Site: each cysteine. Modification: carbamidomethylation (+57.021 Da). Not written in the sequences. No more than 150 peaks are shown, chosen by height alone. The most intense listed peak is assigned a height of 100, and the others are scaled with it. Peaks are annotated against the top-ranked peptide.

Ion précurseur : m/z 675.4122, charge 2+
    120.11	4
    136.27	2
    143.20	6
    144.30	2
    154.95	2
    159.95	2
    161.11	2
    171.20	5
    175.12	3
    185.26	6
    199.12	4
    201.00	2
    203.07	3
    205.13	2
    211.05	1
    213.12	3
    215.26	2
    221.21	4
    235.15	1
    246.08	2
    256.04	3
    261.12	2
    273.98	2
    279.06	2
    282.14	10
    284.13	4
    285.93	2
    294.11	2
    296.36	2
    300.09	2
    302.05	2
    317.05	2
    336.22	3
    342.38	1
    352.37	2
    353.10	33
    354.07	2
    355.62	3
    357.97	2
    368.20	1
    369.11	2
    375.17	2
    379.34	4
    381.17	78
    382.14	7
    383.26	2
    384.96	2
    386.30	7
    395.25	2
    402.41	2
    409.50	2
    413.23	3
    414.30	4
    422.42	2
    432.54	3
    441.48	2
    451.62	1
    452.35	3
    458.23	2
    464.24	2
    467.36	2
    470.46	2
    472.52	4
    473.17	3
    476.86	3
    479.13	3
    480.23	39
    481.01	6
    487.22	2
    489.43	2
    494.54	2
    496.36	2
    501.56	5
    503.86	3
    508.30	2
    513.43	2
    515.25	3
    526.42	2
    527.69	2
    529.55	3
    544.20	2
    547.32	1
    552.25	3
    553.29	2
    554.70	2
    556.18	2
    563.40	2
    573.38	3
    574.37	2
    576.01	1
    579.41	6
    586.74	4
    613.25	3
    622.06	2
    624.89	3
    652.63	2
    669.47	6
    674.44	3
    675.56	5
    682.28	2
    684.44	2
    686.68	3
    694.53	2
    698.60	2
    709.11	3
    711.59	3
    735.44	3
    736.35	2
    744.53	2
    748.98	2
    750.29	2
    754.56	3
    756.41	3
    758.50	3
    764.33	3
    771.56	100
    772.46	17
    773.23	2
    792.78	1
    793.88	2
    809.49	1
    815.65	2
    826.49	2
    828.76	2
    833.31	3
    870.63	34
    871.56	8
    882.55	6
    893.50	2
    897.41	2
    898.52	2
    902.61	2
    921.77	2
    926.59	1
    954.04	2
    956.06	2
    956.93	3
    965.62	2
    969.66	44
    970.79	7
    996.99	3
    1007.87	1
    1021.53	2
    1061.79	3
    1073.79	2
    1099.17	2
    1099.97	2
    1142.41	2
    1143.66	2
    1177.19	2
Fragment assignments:
175.12	y1 +R
472.52	y4 +LLA
573.38	y5 +T
771.56	y7 +PT
870.63	y8 +V
969.66	y9 +V
282.14	b3 +[Gln->pyro-Glu]-QVA
381.17	b4 +V
480.23	b5 +V
579.41	b6 +V
452.35	a5
382.14	b4 13C
772.46	y7 13C
871.56	y8 13C
970.79	y9 13C
Proposed sequence: [Gln->pyro-Glu]-QVAVVVPTTLLAR
Confidence: 99%
Could also be: nothing close
Modified residues: cyclisation to pyroglutamate on the N-terminus; Formula: C62H108N16O17; Error: +1.5 ppm; Explained intensity: 50%; Organism: Methylorubrum extorquens

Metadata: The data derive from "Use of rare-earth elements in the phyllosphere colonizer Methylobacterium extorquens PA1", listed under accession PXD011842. Source organism: Methylorubrum extorquens PA1. The sample: strain: PA1; material: bacterial cells. Proteolysis was carried out with trypsin. Note that the data were acquired on Orbitrap Fusion with HCD fragmentation. Fragment masses are of low resolution, good to about 0.5 m/z.